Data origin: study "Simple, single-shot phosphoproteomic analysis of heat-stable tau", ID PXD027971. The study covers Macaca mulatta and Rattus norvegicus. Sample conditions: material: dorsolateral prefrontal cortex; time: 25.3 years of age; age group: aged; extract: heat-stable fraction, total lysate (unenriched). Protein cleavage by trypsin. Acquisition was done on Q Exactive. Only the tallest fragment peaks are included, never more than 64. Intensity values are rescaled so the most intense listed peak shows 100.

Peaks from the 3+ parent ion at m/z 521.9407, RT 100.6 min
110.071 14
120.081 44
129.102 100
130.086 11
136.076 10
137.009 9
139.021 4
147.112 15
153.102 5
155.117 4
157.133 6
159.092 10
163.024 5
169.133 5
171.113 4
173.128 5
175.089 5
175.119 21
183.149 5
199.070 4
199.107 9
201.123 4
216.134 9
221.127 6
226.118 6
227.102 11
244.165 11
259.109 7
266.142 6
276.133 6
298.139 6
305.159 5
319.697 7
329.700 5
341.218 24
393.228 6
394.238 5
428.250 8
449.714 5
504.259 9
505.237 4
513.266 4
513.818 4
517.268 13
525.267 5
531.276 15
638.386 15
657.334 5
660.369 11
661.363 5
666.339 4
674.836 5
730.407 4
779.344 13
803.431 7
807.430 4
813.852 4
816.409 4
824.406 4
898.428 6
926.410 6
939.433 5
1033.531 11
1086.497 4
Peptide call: SKESVPEFPLSPPK with a sodium ion in place of a proton (+21.982 Da) (unlocalised)
Conf.: 90%
Other possibilities: none
Peak identities: 120.081 = imm F, 129.102 = y1-H2O, 130.086 = y1-NH3, 147.112 = y1, 171.113 = y3 2+, 199.107 = b2-NH3, 216.134 = b2, 244.165 = y2, 266.142 = b5 2+, 319.697 = y6 2+, 341.218 = y3, 393.228 = y7 2+, 428.250 = y4, 513.266 = b5-H2O, 517.268 = y9 2+, 531.276 = b5, 638.386 = y6, 674.836 = y12 2+, 1033.531 = y9